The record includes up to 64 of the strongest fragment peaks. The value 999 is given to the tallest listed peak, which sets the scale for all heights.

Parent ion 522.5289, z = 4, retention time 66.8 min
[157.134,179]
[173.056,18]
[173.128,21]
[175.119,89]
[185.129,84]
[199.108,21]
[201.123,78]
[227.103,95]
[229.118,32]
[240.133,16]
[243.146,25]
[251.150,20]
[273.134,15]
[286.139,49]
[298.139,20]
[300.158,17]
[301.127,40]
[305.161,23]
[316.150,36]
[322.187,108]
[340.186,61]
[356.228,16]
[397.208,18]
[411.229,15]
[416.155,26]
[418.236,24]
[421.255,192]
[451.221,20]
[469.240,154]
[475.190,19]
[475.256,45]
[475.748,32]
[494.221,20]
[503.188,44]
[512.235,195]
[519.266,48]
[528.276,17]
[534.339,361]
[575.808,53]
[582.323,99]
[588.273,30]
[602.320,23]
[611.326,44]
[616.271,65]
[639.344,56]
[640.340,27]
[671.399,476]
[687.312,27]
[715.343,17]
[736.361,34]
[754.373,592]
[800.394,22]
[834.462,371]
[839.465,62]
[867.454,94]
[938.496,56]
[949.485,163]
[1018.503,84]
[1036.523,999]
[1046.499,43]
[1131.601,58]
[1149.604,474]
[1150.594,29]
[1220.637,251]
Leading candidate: GGKPELGDLALSDYHLVFR
Posterior probability: 99%
Modifications: none
Chemical formula: C95H147N25O28
Calculated monoisotopic mass: 2086.0847 Da
Intensity explained: 90%
Bonds covered: 15 of 18
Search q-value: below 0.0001
Organism: Sordaria macrospora
Precursor neutral mass: 2086.086 Da
What each peak is:
[157.134,179] <int. LA-CO>
[173.056,18] <int. GD>
[173.128,21] <int. LS-CO>
[175.119,89] <y1>
[185.129,84] <int. LA>
[199.108,21] <int. PE-CO>
[201.123,78] <int. LS>
[227.103,95] <int. PE>
[229.118,32] <int. DL>
[240.133,16] <?>
[243.146,25] <b3>
[251.150,20] <int. HL>
[273.134,15] <int. YH-CO>
[286.139,49] <int. LGD>
[298.139,20] <int. LSD-H2O>
[300.158,17] <int. ELG>
[301.127,40] <int. YH>
[305.161,23] <y2-NH3>
[316.150,36] <int. LSD>
[322.187,108] <y2>
[340.186,61] <int. PEL>
[356.228,16] <?>
[397.208,18] <int. PELG>
[411.229,15] <?>
[416.155,26] <int. DYH>
[418.236,24] <?>
[421.255,192] <y3>
[451.221,20] <?>
[469.240,154] <b5>
[475.190,19] <?>
[475.256,45] <?>
[475.748,32] <?>
[494.221,20] <?>
[503.188,44] <int. SDYH>
[512.235,195] <int. PELGD>
[519.266,48] <?>
[528.276,17] <?>
[534.339,361] <y4>
[575.808,53] <?>
[582.323,99] <b6>
[588.273,30] <?>
[602.320,23] <?>
[611.326,44] <?>
[616.271,65] <?>
[639.344,56] <b7>
[640.340,27] <?>
[671.399,476] <y5>
[687.312,27] <?>
[715.343,17] <?>
[736.361,34] <b8-H2O>
[754.373,592] <b8>
[800.394,22] <?>
[834.462,371] <y6>
[839.465,62] <a9>
[867.454,94] <b9>
[938.496,56] <b10>
[949.485,163] <y7>
[1018.503,84] <y8-H2O>
[1036.523,999] <y8>
[1046.499,43] <?>
[1131.601,58] <y9-H2O>
[1149.604,474] <y9>
[1150.594,29] <?>
[1220.637,251] <y10>

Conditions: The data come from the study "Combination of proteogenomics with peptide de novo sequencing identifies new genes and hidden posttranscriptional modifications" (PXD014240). Species sampled: Sordaria macrospora. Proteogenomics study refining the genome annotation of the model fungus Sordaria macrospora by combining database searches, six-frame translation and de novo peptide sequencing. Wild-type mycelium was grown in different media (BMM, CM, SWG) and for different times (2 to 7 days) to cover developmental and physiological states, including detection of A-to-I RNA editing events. Sample details: strain: R19027 (wild type); genotype: wild type; genome: PRJNA391581; material: mycelium; time: 7 days; medium: BMM liquid medium; method: trypsin digestion, pH 8. The protein sample was treated with trypsin for digestion.